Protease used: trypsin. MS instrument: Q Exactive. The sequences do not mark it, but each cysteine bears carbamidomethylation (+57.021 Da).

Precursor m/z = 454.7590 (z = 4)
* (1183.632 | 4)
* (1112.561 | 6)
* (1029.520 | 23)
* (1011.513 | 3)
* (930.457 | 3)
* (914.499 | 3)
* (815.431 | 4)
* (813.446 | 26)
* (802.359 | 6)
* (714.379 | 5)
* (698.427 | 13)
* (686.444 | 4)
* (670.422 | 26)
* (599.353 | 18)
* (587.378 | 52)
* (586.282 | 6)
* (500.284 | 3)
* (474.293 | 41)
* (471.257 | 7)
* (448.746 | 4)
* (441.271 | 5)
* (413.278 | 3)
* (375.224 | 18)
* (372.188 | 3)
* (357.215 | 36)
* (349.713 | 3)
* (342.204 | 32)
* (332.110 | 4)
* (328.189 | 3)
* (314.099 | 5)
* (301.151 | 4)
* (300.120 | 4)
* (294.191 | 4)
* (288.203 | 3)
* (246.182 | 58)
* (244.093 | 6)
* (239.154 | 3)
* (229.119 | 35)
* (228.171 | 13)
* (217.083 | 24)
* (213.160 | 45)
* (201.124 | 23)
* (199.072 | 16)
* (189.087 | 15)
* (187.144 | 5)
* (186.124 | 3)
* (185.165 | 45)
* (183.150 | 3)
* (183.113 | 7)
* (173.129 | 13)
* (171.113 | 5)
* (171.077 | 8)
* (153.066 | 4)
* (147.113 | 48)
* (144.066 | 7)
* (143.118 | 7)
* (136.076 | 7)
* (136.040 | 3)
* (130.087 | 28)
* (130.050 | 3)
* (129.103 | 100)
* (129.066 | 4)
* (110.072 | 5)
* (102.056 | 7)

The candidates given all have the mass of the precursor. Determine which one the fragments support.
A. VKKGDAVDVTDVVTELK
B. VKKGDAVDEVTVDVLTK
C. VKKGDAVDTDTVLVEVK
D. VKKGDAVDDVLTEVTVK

VKKGDAVDTDTVLVEVK, candidate C. Matched b and y ions per candidate: 7 for A, 6 for B, 14 for C and 7 for D.

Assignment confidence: 99%
Peak labels:
- E immonium, 102.056
- y1-H2O, 129.103
- y1-NH3, 130.087
- internal AV-CO, 143.118
- y1, 147.113
- internal AV, 171.113
- internal TV-CO, 173.129
- internal TV-H2O, 183.113
- internal VL-CO, 185.165
- internal KG, 186.124
- internal DT-CO, 189.087
- internal DT-H2O, 199.072
- internal TV, 201.124
- internal VL, 213.160
- internal DT, 217.083
- b2, 228.171
- internal VE, 229.119
- internal GDA, 244.093
- y2, 246.182
- y5++, 294.191
- internal KGD, 301.151
- internal DTD-H2O, 314.099
- internal VEV, 328.189
- internal DTD, 332.110
- internal LVE, 342.204
- b7++, 349.713
- y3-H2O, 357.215
- internal KGDA, 372.188
- y3, 375.224
- internal TVLV, 413.278
- internal VLVE, 441.271
- b9-H2O++, 448.746
- y4, 474.293
- y5, 587.378
- b6, 599.353
- a7, 670.422
- y6, 686.444
- b7, 698.427
- b8, 813.446
- b9, 914.499
- b10-H2O, 1011.513
- b10, 1029.520
- b11-H2O, 1112.561